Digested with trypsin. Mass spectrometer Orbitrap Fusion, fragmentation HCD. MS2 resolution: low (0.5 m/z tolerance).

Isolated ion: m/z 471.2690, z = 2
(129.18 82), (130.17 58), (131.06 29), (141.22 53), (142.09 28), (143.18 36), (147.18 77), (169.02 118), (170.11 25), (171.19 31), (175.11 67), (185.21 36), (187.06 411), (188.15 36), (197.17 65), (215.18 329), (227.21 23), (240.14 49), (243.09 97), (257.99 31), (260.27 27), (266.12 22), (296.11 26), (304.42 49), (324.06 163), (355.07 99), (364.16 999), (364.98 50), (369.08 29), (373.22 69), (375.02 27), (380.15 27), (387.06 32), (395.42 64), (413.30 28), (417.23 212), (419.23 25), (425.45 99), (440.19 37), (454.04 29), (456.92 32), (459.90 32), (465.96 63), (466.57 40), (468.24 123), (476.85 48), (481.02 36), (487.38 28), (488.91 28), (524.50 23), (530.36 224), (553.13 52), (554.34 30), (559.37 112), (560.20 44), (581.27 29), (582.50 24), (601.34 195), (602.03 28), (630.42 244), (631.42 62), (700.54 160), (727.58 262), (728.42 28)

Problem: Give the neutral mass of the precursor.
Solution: 940.523 Da, where the mass equals 2 times (m/z − 1.00728).

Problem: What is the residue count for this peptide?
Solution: A total of 9 residues.

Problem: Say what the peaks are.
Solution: y1 +K at 147.18 | y2 +L at 260.27 | y5 +ADI at 559.37 | y6 +A at 630.42 | y7 +P at 727.58 | y7 2+ at 364.16 | b2 +DV at 215.18 | y1-H2O at 129.18 | b2-H2O at 197.17 | a2 at 187.06 | y5 13C at 560.20 | y6 13C at 631.42 | y7 13C at 728.42

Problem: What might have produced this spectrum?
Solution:
1. DVPAADILK (confidence 99%)